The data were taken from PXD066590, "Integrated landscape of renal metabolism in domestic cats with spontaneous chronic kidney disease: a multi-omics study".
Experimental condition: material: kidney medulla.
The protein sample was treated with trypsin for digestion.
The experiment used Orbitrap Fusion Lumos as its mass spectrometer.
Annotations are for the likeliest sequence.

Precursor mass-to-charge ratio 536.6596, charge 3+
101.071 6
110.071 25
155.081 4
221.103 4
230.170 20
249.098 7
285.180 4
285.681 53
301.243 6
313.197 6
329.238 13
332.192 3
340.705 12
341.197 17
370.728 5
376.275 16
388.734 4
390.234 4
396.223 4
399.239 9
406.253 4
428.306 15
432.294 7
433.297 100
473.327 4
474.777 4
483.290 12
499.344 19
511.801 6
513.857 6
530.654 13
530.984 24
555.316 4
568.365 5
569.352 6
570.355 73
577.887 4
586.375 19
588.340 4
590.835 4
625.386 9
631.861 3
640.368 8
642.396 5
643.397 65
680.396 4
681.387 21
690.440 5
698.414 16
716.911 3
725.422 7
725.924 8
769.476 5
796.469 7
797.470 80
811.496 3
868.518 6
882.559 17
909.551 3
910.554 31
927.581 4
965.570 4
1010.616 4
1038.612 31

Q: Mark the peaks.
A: y1 +K[+229.1629] = 376.275; y2 +G = 433.297; y3 +H = 570.355; y3^2 = 285.681; y4 +Q = 698.414; y5 +L = 811.496; y5^2 = 406.253; y6 +G = 868.518; y7 +P = 965.570; y7^2 = 483.290; y8^2 +G = 511.801; y9^2 +S = 555.316; y10^2 +A = 590.835; y11^2 +V = 640.368; b1 +[+229.1629]-V = 329.238; b2 +V = 428.306; b3 +A = 499.344; b4 +S = 586.375; b5 +G = 643.397; b7 +PG = 797.470; b8 +L = 910.554; b9 +Q = 1038.612; b10^2 +H = 588.340; y4-17 = 681.387; y4-17^2 = 341.197; y7-17^2 = 474.777; y11-17^2 = 631.861; b4-18 = 568.365; b5-18 = 625.386; a1 = 301.243; a7 = 769.476; a8 = 882.559; a9 = 1010.616; precursor-18^3 = 530.654; precursor-17^3 = 530.984; int GP = 155.081; int PGLQ = 396.223; imm Q = 101.071; imm H = 110.071; tag ion = 230.170

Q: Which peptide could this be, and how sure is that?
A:
- [+229.1629]-VVASGPGLQHGK[+229.1629], probability 0.99

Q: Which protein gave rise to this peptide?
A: Calponin-homology (CH) domain-containing protein (FLNB, A0ABI7YC43), residues 1136 to 1147.

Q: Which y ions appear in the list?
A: y1, y2, y3, y4, y5, y6, y7, y8, y9, y10 and y11.

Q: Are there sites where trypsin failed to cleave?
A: Count: 0.